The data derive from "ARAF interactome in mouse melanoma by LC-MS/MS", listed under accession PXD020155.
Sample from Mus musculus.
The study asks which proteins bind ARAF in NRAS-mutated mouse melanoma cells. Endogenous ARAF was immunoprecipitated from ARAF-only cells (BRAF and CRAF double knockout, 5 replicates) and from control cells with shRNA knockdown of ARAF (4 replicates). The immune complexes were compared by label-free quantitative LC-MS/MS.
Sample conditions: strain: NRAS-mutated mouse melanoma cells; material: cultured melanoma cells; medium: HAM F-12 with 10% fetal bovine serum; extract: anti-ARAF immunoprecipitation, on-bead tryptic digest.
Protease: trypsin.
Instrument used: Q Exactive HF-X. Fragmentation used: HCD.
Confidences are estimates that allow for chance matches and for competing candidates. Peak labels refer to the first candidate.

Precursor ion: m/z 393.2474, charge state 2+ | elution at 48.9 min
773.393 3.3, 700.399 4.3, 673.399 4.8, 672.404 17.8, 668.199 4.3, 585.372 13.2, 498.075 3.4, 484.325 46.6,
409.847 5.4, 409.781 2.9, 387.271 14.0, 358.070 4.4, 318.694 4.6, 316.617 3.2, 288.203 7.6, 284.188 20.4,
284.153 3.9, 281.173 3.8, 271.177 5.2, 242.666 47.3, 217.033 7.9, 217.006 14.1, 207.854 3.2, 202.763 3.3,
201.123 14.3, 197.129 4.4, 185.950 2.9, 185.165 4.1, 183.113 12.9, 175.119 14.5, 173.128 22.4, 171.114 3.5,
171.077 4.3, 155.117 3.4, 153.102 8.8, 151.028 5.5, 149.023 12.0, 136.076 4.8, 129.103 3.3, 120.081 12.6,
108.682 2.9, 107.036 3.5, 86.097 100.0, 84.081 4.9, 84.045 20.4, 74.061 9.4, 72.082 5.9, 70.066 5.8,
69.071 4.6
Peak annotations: [(175.119, "y1 +R"), (288.203, "y2 +I"), (387.271, "y3 +V"), (484.325, "y4 +P"), (242.666, "y4(2+)"), (585.372, "y5 +T"), (672.404, "y6 +S"), (201.123, "b2 +IS"), (271.177, "y2-NH3"), (183.113, "b2-H2O"), (173.128, "a2"), (197.129, "internal PV"), (70.066, "Imm-P"), (72.082, "Imm-V"), (74.061, "Imm-T"), (86.097, "Imm-L/I")]
Rank 1: ISTPVIR
Confidence in the match: firm, 99%
Formula: C35H64N10O10 | Theoretical neutral mass: 784.4807 Da | Bonds covered: 6 of 6 | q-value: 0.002 | Protein: Constitutive coactivator of PPAR-gamma-like protein 1 (FAM120A, Q6A0A9) | Location: 987-993 | Organism: Mus musculus | Observed mass: 784.480 Da | Peptide ends: one end was not made by the enzyme | Order not shown by the fragments: none